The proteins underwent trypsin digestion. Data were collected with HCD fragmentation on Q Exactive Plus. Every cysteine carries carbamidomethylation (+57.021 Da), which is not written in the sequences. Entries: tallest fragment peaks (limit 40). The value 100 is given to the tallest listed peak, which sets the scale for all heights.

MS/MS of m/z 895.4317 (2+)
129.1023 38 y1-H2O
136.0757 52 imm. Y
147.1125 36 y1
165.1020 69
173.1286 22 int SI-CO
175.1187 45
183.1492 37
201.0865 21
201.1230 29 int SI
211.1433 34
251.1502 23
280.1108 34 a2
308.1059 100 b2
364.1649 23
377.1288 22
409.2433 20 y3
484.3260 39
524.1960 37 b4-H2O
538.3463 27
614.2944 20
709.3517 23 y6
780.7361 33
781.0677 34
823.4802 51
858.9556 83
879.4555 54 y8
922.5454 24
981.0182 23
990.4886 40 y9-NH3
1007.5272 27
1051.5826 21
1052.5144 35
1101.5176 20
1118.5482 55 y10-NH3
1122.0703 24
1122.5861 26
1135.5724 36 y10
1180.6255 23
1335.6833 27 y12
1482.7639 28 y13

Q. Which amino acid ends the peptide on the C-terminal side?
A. The residue is lysine (K).

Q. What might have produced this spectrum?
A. FCFSIQQGLNADYVK (confident)

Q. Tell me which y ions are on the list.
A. y1, y3, y6, y8, y10, y12 and y13.

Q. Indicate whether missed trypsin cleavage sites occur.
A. No.

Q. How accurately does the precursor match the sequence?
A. We calculate m/z 895.4325, so the error is -0.9 ppm.